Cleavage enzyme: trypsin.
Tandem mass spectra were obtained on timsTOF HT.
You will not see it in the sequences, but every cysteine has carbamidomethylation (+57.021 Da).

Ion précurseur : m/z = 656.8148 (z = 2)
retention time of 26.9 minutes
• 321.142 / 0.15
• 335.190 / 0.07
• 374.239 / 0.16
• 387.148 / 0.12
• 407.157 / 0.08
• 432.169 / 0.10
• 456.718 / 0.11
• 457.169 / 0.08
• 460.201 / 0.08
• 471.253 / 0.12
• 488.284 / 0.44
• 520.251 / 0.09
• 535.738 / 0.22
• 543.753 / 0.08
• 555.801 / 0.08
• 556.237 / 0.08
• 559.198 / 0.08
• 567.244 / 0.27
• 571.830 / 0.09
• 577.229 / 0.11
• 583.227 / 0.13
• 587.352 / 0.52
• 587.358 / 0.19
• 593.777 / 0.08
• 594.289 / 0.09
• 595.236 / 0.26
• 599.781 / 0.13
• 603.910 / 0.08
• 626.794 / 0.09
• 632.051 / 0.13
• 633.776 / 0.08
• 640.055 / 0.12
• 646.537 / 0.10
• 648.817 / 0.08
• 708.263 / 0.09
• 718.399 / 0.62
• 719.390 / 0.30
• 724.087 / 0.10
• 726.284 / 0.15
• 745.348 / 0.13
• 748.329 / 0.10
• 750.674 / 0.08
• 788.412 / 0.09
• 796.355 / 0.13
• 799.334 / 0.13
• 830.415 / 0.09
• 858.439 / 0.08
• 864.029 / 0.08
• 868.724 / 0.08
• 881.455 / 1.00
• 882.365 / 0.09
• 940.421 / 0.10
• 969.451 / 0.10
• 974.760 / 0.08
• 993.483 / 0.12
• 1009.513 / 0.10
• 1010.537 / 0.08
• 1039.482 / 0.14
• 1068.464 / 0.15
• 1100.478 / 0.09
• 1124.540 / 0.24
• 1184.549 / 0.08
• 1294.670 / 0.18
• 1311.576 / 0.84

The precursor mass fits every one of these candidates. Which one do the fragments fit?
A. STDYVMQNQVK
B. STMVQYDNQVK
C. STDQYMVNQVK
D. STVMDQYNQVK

Option C, STDQYMVNQVK.

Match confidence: high, 99%
Labelled peaks: [(881.46, "y7"), (587.35, "y5"), (488.28, "y4"), (567.24, "a5"), (595.24, "b5"), (1124.54, "y9"), (374.24, "y3"), (726.28, "b6"), (471.25, "y4-NH3"), (577.23, "b5-H2O"), (1009.51, "y8"), (432.17, "b4"), (708.26, "b6-H2O"), (407.16, "internal DQY")]